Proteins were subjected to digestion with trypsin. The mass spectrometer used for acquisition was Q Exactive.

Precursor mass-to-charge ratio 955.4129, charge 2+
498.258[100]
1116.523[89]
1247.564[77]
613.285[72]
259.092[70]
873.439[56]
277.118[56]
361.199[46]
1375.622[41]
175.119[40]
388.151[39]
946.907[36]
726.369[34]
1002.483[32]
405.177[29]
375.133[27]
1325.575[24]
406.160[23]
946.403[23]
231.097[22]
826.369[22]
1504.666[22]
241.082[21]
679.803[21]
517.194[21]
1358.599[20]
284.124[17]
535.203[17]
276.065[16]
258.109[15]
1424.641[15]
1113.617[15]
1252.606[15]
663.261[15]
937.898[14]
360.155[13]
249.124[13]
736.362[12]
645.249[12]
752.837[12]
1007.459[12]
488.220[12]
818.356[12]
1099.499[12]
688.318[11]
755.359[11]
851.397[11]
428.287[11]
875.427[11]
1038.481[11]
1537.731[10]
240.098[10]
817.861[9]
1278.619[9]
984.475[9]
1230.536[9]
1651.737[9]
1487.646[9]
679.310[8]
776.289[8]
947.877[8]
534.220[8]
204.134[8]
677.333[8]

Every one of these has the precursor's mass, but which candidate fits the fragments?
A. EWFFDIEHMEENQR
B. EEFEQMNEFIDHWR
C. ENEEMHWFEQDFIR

Answer: B
b and y ion matches: 1 for A, 19 for B and 2 for C.

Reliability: almost certain
Peak labels: 175.119 -> y1, 231.097 -> a2, 240.098 -> int. EQ-H2O, 241.082 -> b2-H2O, 249.124 -> int. EF-CO, 258.109 -> int. EQ, 259.092 -> b2, 277.118 -> int. EF, 361.199 -> y2, 375.133 -> int. MNE, 388.151 -> b3-H2O, 405.177 -> int. FEQ, 406.160 -> b3, 498.258 -> y3, 517.194 -> b4-H2O, 534.220 -> int. EFEQ, 535.203 -> b4, 613.285 -> y4, 645.249 -> b5-H2O, 663.261 -> b5, 679.310 -> y10-H2O++, 679.803 -> y10-NH3++, 688.318 -> y10++, 726.369 -> y5, 752.837 -> y11++, 776.289 -> b6-H2O, 817.861 -> y12-NH3++, 818.356 -> y12-NH3++ isotope, 826.369 -> y12++, 873.439 -> y6, 946.403 -> prec-H2O++, 946.907 -> prec-NH3++, 984.475 -> y7-H2O, 1002.483 -> y7, 1099.499 -> y8-NH3, 1116.523 -> y8, 1230.536 -> y9-NH3, 1247.564 -> y9, 1358.599 -> y10-NH3, 1375.622 -> y10, 1487.646 -> y11-NH3, 1504.666 -> y11, 1651.737 -> y12